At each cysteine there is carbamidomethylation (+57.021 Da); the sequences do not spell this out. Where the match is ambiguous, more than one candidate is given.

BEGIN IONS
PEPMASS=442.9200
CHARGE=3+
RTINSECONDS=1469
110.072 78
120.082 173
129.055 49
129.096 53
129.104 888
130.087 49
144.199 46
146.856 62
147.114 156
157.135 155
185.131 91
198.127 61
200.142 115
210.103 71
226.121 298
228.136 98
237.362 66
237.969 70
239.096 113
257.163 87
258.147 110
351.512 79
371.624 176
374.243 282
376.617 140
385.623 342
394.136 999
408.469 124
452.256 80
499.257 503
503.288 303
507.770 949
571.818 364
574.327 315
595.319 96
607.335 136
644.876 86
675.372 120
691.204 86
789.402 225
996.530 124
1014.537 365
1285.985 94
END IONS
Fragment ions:
  147.11 y1+ +K
  374.24 y3+ +VQ
  503.29 y4+ +E
  574.33 y5+ +A
  675.37 y6+ +T
  1014.54 y9+ +PQN
  507.77 y9++
  571.82 y10++ +K
  607.34 y11++ +A
  185.13 b2+ +LA
  129.10 y1-H2O+
  130.09 y1-NH3+
  257.16 y2-H2O+
  258.15 y2-NH3+
  996.53 y9-H2O+
  499.26 y9-NH3++
  157.14 a2+
  198.13 PQ-CO internal
  200.14 AK internal
  226.12 PQ internal
  228.14 VQ internal
Proposed peptide: LAKPQNTAEVQK - high, 99%
Modified residues: none; Chemical formula: C57H99N17O19; Calculated monoisotopic mass: 1325.7303 Da; Share of listed intensity explained: 63%; Backbone bonds with an ion: 8 of 11; Species: Homo sapiens; Measured neutral mass: 1325.738 Da

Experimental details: The sample material stems from Homo sapiens. Ion dissociation was performed by HCD.